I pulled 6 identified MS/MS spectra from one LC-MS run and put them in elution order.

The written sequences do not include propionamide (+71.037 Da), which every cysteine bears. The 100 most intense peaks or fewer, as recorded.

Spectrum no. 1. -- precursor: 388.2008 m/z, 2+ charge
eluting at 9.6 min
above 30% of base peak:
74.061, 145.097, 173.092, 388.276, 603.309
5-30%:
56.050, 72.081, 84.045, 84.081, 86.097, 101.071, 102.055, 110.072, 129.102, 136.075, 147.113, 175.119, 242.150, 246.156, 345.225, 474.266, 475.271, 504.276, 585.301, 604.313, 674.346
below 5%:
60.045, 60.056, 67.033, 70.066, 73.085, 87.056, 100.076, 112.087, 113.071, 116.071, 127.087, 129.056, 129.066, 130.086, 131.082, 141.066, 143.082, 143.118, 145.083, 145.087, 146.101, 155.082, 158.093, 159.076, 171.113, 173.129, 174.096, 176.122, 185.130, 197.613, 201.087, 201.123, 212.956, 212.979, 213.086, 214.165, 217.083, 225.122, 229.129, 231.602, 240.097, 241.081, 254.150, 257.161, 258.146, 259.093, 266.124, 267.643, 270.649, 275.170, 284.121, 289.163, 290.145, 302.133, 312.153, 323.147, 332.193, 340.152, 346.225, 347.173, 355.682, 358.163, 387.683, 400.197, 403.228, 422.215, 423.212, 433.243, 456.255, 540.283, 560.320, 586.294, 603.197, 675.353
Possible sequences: {"TAEEVAR": "99%"}
Annotated peaks:
175.119,y1
246.156,y2
345.225,y3
474.266,y4
603.309,y5
674.346,y6
173.092,b2
302.133,b3
158.093,y1-NH3
229.129,y2-NH3
456.255,y4-H2O
585.301,y5-H2O
155.082,b2-H2O
284.121,b3-H2O
74.061,a1
145.097,a2
143.118,int VA-CO
171.113,int VA
201.087,int AE
241.081,int EE-H2O
259.093,int EE
72.081,immonium V
84.045,immonium E-H2O
102.055,immonium E
112.087,immonium R-NH3
73.085,immonium V iso1
146.101,a2 iso1
174.096,b2 iso1
176.122,y1 iso1
346.225,y3 iso1
475.271,y4 iso1
604.313,y5 iso1
675.353,y6 iso1

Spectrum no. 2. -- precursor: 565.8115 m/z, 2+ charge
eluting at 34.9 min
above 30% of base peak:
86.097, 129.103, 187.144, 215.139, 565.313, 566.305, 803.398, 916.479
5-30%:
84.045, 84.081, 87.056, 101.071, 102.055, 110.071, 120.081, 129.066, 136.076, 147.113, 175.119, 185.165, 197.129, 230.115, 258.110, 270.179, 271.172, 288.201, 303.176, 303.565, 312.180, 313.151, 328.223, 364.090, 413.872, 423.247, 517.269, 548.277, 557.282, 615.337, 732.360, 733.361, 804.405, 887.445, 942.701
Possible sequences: {"TLLASQVDQR": "99%"}
Annotated peaks:
175.119,y1
303.176,y2
517.269,y4
732.360,y6
803.398,y7
916.479,y8
215.139,b2
328.223,b3
197.129,b2-H2O
187.144,a2
84.045,immonium Q-NH3
86.097,immonium L/I
101.071,immonium Q
733.361,y6 iso1
804.405,y7 iso1

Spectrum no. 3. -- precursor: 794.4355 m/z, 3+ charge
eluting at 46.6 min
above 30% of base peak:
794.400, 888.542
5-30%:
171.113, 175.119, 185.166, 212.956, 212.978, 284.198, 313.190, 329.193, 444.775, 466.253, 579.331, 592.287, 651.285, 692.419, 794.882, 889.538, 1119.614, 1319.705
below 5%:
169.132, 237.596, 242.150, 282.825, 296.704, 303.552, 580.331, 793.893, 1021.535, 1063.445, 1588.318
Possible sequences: {"VLQATAHAQTQLGCPVIIHPGR": "90%"}
Annotated peaks:
175.119,y1
329.193,y3
466.253,y4
579.331,y5
692.419,y6
888.542,y8
444.775,y8^2
1119.614,y10
1021.535,b10
1319.705,b13
185.166,a2
171.113,int LG
242.150,int LQ
580.331,y5 iso1
889.538,y8 iso1

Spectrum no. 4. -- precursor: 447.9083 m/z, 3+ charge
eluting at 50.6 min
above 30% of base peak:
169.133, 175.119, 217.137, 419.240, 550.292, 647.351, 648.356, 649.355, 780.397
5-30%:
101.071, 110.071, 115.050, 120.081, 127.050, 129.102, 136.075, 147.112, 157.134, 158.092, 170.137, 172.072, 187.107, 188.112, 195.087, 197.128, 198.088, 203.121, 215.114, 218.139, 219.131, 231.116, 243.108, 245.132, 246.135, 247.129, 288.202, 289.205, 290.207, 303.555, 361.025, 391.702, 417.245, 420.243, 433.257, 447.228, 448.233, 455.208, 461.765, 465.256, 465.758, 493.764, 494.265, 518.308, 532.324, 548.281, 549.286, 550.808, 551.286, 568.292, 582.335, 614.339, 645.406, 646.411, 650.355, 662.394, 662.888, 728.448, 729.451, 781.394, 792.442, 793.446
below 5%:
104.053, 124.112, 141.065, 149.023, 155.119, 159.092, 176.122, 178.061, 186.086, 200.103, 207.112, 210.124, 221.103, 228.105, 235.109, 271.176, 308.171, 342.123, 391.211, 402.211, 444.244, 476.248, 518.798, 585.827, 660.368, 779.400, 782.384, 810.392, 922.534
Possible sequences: {"GGGAIGHM[Oxidation]LLPFR": "99%"}
Annotated peaks:
175.119,y1
419.240,y3
210.124,y3^2
532.324,y4
645.406,y5
792.442,y6
465.256,y7^2
493.764,y8^2
585.827,y10^2
614.339,y11^2
115.050,b2
172.072,b3
243.108,b4
810.392,b9
158.092,y1-NH3
402.211,y3-NH3
728.448,y6-CH4SO
433.257,y7-CH4SO^2
461.765,y8-CH4SO^2
582.335,y11-CH4SO^2
215.114,a4
186.086,int GGA
308.171,int IGH
342.123,int GHM[Oxidation]
455.208,int IGHM[Oxidation]
104.053,immonium M
110.071,immonium H
120.081,immonium F
176.122,y1 iso1
420.243,y3 iso1
465.758,y7^2 iso1
494.265,y8^2 iso1
646.411,y5 iso1
729.451,y6-CH4SO iso1
793.446,y6 iso1

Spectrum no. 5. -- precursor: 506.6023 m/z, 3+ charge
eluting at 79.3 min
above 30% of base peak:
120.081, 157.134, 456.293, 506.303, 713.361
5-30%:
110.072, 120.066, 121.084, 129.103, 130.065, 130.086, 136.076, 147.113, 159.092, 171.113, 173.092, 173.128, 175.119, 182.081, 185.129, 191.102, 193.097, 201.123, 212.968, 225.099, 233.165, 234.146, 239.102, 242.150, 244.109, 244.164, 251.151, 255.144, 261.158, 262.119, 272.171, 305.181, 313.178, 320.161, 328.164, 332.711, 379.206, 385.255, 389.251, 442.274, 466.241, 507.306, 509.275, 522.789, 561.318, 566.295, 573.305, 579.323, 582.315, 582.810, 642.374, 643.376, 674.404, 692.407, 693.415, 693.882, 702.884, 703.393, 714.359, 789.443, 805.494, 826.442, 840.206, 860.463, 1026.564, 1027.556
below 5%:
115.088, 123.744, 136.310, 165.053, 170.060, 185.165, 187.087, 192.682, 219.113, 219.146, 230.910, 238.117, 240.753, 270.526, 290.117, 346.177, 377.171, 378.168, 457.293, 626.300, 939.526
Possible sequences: {"ALGMTPSAFWALPR": "99%"}
Annotated peaks:
175.119,y1
272.171,y2
385.255,y3
456.293,y4
642.374,y5
789.443,y6
860.463,y7
522.789,y9^2
573.305,y10^2
185.129,b2
242.150,b3
255.144,y2-NH3
313.178,y5-NH3^2
1026.564,y9-H2O
157.134,a2
290.117,int GMT
120.081,immonium F
159.092,immonium W
121.084,immonium F iso1
457.293,y4 iso1
643.376,y5 iso1
Probable second peptide in the scan: IGAIHSLIFGGFASK (3+), giving y1 147.113, b2 171.113, y2 234.146, y3 305.181, y5 509.275, y6 566.295, b6 579.323, b7 692.407, y7 713.361, b8 805.494, y8 826.442, y9 939.526

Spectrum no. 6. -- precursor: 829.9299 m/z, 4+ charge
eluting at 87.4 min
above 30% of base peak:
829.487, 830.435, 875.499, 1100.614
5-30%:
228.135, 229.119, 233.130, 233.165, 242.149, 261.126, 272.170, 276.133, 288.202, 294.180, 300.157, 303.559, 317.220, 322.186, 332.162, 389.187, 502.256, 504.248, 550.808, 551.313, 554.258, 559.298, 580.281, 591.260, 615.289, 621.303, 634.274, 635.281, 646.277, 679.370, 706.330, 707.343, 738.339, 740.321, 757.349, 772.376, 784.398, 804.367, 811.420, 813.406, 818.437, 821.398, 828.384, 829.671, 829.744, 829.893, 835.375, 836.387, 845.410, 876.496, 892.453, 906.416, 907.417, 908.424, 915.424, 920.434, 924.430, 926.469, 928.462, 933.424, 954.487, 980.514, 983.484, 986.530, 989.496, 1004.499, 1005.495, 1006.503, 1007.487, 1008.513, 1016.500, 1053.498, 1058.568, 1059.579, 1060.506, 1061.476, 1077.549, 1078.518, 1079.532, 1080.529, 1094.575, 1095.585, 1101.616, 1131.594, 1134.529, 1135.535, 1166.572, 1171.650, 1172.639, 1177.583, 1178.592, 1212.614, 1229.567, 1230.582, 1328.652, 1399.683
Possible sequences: {"DAFQEVFGLAVVLGEAGQSNIAPQPVGYAAGLK": "90%"}
Annotated peaks:
317.220,y3
679.370,y7
875.499,y9
1100.614,y11
550.808,y11^2
1171.650,y12
1007.487,b9
1078.518,b10
1177.583,b11
986.530,y10-NH3
1060.506,b10-H2O
1061.476,b10-NH3
242.149,int GLA
300.157,int LGE
504.248,int FQEV
551.313,y11^2 iso1
876.496,y9 iso1
1101.616,y11 iso1
1178.592,b11 iso1

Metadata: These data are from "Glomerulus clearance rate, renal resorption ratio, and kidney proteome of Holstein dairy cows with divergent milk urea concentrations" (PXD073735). Source species: Bos taurus. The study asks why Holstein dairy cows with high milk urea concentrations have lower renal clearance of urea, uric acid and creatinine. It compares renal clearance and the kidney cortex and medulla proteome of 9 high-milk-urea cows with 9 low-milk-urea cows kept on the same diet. Experimental condition: strain: German Holstein; material: kidney cortex and medulla; medium: total mixed ration, 15% crude protein. The digest was prepared with trypsin. Mass spectrometer used: Q Exactive HF.